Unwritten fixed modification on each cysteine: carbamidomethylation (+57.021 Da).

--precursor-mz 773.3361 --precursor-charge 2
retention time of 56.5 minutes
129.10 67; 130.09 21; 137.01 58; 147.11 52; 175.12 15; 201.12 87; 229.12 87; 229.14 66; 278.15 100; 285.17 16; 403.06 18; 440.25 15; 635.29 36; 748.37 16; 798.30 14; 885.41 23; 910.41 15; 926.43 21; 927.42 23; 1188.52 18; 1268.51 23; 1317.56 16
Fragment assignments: 147.11 [y1] | 278.15 [y2] | 635.29 [y5] | 748.37 [y6] | 885.41 [y7] | 1188.52 [y10] | 1317.56 [y11] | 229.12 [b2] | 798.30 [b7] | 1268.51 [b11] | 129.10 [y1-18] | 130.09 [y1-17] | 201.12 [a2]
Candidate peptides: {"VEEGMN(deam)HINQDMK": "90%"}
Molecular formula: C62H100N18O24S2
Bond coverage: 7 of 12

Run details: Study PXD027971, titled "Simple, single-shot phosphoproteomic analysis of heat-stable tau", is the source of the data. The study's record names Macaca mulatta and Rattus norvegicus. Sample conditions: material: dorsolateral prefrontal cortex; time: 7 years of age; age group: young; extract: heat-stable fraction, total lysate (unenriched). Digested with trypsin. Data acquired on Q Exactive.